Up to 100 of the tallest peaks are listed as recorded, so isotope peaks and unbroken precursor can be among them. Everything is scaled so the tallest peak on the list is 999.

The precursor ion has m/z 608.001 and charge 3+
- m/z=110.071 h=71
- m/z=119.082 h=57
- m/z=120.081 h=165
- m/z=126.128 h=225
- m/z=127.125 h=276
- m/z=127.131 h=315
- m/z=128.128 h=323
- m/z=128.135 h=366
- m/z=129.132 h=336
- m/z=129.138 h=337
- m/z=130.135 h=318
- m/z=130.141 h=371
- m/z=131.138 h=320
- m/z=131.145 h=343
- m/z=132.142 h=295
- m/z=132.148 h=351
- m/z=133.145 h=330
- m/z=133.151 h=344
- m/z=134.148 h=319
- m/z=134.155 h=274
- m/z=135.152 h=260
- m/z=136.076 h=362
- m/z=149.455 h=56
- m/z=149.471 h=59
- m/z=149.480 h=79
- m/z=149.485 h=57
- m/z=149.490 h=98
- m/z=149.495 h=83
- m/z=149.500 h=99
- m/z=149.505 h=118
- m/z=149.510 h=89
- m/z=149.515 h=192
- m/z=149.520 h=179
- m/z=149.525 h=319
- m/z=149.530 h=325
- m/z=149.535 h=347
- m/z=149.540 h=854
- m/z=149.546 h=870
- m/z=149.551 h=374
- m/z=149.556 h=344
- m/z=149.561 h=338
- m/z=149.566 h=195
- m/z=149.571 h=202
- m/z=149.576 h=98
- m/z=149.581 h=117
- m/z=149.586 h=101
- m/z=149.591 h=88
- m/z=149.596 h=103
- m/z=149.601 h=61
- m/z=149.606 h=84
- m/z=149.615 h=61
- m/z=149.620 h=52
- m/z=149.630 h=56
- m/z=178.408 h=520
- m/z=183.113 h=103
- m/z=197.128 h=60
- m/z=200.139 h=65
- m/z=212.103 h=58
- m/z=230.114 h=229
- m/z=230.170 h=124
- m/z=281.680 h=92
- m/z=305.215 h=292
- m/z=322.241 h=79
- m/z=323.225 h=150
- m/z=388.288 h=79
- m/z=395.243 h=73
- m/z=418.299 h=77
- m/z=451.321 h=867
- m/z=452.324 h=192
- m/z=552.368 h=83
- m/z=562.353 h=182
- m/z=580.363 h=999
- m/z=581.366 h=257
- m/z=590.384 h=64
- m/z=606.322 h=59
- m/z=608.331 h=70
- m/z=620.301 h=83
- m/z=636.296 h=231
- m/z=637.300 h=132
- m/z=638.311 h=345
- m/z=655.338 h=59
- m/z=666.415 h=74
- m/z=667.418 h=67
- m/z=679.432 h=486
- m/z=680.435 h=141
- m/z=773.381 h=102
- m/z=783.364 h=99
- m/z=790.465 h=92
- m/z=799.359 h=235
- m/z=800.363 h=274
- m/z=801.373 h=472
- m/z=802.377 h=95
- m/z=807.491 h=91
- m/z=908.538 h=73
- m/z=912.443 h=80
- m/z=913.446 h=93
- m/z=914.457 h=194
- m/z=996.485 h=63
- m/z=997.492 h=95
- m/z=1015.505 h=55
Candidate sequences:
1. (tmtpro)-W(diox)DYLTQVEK(tmtpro) [0.90]
Modified residues: a TMTpro tag on the N-terminus, dioxidation on W1 and a TMTpro tag on K9
Chemical formula: C71[13C]14H130N14[15N]4O25
Monoisotopic mass: 1820.9806 Da
Matched intensity: 55%
From protein: Calcyclin-binding protein (CACYBP, Q9HB71)
Position in protein: 163-171
Species: Homo sapiens
Neutral mass: 1820.981 Da
Residues the ladder does not order: W1-D2
Annotated peaks:
451.321	y1+
580.363	y2+
679.432	y3+
807.491	y4+
908.538	y5+
638.311	b2+
801.373	b3+
914.457	b4+
1015.505	b5+
562.353	y2-H2O+
281.680	y2-H2O++
790.465	y4-NH3+
395.243	y4-H2O++
620.301	b2-H2O+
783.364	b3-H2O+
997.492	b5-H2O+
773.381	a3+
136.076	Y immonium
305.215	intact tag
126.128	reporter
127.125	reporter
127.131	reporter
128.128	reporter
128.135	reporter
129.132	reporter
129.138	reporter
130.135	reporter
130.141	reporter
131.138	reporter
131.145	reporter
132.142	reporter
132.148	reporter
133.145	reporter
133.151	reporter
134.148	reporter
134.155	reporter
135.152	reporter
452.324	y1+ iso1
581.366	y2+ iso1
680.435	y3+ iso1
802.377	b3+ iso1

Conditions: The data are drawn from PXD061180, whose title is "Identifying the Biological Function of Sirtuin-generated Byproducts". The sample was prepared from Homo sapiens. Experimental condition: strain: HCT116; material: cell lysate; extract: soluble fraction after 48-58 °C heat gradient; multiplexed treatments: water control, O-acetyl-ADP-ribose, ADP-ribose, nicotinamide, NAD, AMP (1 mM each). Proteins were proteolysed with trypsin. Acquired on Orbitrap Fusion Lumos with HCD.